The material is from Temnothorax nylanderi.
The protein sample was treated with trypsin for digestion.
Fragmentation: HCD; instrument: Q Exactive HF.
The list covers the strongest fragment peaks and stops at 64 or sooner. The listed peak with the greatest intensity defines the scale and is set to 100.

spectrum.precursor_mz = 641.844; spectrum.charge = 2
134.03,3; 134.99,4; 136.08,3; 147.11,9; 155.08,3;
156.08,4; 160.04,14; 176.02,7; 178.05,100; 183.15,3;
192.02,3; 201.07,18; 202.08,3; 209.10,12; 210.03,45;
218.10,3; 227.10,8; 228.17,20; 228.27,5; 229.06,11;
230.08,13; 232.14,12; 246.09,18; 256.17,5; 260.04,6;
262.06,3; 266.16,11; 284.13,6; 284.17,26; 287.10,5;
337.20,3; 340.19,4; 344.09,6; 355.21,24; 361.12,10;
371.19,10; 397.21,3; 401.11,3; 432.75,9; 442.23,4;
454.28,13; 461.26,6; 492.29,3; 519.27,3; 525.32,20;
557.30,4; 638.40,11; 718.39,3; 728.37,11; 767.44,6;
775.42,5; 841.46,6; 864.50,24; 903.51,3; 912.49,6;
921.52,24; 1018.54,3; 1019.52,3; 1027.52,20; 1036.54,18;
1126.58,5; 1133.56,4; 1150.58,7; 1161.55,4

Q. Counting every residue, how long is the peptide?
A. It contains 12 residues.

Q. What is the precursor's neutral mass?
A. 1281.673 Da; that is (m/z − 1.00728) times 2.

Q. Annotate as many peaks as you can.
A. 228.17 [a2], 232.14 [y2], 256.17 [b2], 371.19 [b3], 442.23 [b4], 557.30 [y5], 728.37 [y7], 841.46 [y8], 912.49 [y9], 1027.52 [y10], 1126.58 [y11]

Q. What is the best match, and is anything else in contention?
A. (+57.02)-VVDALGNPIDGR
Confidence in the match: very likely, 85%
Not ruled out: none found

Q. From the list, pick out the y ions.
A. y2, y5, y7, y8, y9, y10 and y11.

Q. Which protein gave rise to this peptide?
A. ATP synthase subunit alpha (LOC112455339, A0A6J1PVT0, Temnothorax curvispinosus), residues 145 to 156 (shared; other genes: 1).

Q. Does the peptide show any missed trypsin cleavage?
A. Missed cleavages: none.

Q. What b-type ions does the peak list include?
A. b2, b3 and b4.